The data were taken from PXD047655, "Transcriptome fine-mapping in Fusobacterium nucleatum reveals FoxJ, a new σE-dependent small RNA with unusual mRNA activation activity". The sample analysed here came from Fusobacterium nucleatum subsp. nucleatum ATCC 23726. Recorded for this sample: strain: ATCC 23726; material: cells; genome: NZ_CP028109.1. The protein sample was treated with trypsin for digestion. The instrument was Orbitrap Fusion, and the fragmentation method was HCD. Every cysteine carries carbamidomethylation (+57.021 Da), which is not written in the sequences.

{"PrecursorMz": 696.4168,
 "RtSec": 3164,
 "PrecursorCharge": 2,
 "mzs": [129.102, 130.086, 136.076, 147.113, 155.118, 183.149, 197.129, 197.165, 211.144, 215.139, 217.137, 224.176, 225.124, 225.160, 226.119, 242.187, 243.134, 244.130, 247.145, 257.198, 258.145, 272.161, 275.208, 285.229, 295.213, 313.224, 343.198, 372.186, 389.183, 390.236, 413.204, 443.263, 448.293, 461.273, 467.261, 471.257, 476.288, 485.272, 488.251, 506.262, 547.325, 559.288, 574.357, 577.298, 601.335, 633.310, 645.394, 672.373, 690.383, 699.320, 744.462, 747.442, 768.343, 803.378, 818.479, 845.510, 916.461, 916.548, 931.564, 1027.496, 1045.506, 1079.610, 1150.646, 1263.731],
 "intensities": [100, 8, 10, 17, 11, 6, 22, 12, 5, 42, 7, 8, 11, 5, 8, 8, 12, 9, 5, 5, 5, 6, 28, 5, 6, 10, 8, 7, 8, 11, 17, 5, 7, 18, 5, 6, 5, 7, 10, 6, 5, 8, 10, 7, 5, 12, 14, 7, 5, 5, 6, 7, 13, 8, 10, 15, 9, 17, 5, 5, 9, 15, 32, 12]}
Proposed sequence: KLAYATVAIADKK - 99%
Elemental formula: C64H110N16O18 | Precursor mass error: +0.5 ppm | Protein: Large ribosomal subunit protein uL10 (rplJ, Q8RHI4) | Position in protein: 153-165 | Precursor neutral mass: 1390.819 Da | Order not fixed by the main ion series: none
Peak identities: 129.102 -> y1-H2O | 130.086 -> y1-NH3 | 136.076 -> Y immonium | 147.113 -> y1 | 224.176 -> b2-H2O | 225.160 -> b2-NH3 | 242.187 -> b2 | 257.198 -> y2-H2O | 272.161 -> internal ATV | 275.208 -> y2 | 285.229 -> a3 | 295.213 -> b3-H2O | 313.224 -> b3 | 343.198 -> internal ATVA | 390.236 -> y3 | 443.263 -> y4-H2O | 448.293 -> a4 | 461.273 -> y4 | 476.288 -> b4 | 547.325 -> b5 | 574.357 -> y5 | 645.394 -> y6 | 744.462 -> y7 | 747.442 -> b7 | 818.479 -> b8 | 845.510 -> y8 | 916.548 -> y9 | 931.564 -> b9 | 1079.610 -> y10 | 1150.646 -> y11 | 1263.731 -> y12